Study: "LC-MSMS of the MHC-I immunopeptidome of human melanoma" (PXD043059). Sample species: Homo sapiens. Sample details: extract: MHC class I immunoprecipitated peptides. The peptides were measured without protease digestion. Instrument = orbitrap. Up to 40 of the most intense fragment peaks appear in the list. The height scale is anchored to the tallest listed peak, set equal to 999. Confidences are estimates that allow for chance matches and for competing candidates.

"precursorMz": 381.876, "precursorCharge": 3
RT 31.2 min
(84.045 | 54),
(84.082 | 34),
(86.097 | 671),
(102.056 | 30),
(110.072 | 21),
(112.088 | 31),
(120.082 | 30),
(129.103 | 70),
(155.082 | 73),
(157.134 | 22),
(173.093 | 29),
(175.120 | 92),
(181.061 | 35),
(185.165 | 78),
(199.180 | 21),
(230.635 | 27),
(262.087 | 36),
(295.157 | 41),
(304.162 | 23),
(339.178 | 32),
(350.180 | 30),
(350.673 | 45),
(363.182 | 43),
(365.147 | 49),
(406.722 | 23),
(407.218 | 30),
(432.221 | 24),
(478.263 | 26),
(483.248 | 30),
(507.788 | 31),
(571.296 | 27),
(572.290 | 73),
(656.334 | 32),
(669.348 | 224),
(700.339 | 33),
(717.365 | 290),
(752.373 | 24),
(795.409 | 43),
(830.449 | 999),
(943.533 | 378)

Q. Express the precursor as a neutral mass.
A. By the relation M = (m/z − 1.00728) × 3, M is 1142.606 Da.

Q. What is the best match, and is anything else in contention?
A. EAILQERER
Confidence: 99%
Also possible: n/a

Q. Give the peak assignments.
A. y1 = 175.120 | y2 = 304.162 | y3²⁺ = 230.635 | y4²⁺ = 295.157 | y5 = 717.365 | y6 = 830.449 | y7 = 943.533 | y8²⁺ = 507.788 | y4-H2O = 571.296 | y5-NH3 = 700.339 | y5-H2O²⁺ = 350.180 | y5-NH3²⁺ = 350.673 | y6-H2O²⁺ = 406.722 | y6-NH3²⁺ = 407.218 | a1 = 102.056 | a2 = 173.093 | Imm-E-H2O = 84.045 | Imm-L/I = 86.097 | Imm-R-NH3 = 112.088

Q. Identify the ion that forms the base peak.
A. Ion: y6. m/z: 830.449. Corresponds to the last 6 residues (LQERER), charge 1+.

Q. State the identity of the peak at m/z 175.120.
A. Peak m/z 175.120 -> y1: the last residue (R), charge 1+.